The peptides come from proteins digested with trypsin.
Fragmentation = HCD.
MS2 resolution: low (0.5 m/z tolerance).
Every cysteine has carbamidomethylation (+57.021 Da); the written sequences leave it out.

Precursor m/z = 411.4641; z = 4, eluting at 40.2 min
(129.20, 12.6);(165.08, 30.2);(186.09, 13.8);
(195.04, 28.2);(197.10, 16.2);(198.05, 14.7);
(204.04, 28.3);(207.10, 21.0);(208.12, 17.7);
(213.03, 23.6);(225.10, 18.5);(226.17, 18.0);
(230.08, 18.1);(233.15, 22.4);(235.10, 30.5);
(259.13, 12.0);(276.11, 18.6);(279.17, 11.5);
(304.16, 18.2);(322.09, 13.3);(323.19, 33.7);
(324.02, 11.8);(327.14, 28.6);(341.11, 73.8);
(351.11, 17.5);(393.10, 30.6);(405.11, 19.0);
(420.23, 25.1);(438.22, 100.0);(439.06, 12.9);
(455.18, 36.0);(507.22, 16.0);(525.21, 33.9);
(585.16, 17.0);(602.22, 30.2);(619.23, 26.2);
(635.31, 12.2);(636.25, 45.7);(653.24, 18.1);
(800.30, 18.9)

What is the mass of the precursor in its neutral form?
The m/z less the proton mass (1.00728), all multiplied by 4, is 1641.827 Da.

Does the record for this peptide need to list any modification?
None to report.

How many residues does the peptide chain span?
It has 14 residues.

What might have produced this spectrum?
KPDNFQLFQSPHGK, 0.99

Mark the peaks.
| m/z | ion |
|---|---|
| 438.22 | y4 |
| 341.11 | y3 or b3 |
| 636.25 | y6-NH3 |
| 455.18 | b4 |
| 525.21 | y5 |
| 323.19 | y3-H2O or b3-H2O |
| 602.22 | b5 |
| 327.14 | y6++ |
| 204.04 | y2 |
| 800.30 | y7 |
| 653.24 | y6 |
| 585.16 | b5-NH3 |
| 507.22 | y5-H2O |
| 186.09 | y2-H2O |
| 439.06 | y4 isotope |

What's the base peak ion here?
The ion y4 accounts for m/z 438.22: the last 4 residues (PHGK), charge 1+.

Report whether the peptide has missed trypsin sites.
Count: 0.

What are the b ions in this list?
b4 and b5.

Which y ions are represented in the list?
y2, y4, y5, y6 and y7.